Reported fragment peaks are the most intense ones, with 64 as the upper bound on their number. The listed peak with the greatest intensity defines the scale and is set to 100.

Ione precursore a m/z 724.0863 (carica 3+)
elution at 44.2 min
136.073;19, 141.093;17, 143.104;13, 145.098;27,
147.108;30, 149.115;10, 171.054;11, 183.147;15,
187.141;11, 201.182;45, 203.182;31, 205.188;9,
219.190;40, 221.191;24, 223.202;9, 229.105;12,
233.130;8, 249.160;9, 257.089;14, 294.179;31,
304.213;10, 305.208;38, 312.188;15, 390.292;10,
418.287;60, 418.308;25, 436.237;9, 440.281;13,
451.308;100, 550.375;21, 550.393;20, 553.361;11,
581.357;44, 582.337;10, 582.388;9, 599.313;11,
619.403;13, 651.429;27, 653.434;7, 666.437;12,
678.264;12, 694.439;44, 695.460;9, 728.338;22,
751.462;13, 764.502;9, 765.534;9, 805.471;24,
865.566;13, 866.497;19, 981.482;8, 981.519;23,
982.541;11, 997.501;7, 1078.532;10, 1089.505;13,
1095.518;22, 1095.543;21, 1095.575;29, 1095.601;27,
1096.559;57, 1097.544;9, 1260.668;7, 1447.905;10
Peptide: (+304.21)-IYIGDDNPLTLTVK(+304.21) (0.99)
Modifications: an iTRAQ 8-plex tag on the N-terminus and an iTRAQ 8-plex tag on K14
Formula: C85[13C]14H164N22[15N]2O29
Calculated monoisotopic mass: 2169.2506 Da
Share of listed intensity explained: 22%
Cleavages seen: 9 of 13
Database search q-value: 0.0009
Protein: Integrin alpha-V (Itgav, P43406)
Residues: 647-660
Taxon: Mus musculus
Measured neutral mass: 2169.237 Da
Explained peaks:
136.073: imm(Y)
550.393: y2
553.361: a2
581.357: b2
651.429: y3
666.437: a3
694.439: b3
751.462: b4
865.566: y5
866.497: b5
981.519: b6
1078.532: b7-NH3
1095.575: b7

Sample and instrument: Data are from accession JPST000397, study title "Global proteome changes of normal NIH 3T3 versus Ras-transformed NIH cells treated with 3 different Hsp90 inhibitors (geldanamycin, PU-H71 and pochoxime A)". The sample under study is from Mus musculus. Conditions of this sample: material: cultured fibroblast cells; time: 24 h treatment; medium: DMEM with 10% fetal bovine serum; mixed in run: normal NIH-3T3 and Ras-transformed NIH-3T3 cells treated with vehicle (DMSO), geldanamycin, PU-H71 or pochoxime A. Digest: trypsin. Which instrument? TripleTOF 5600.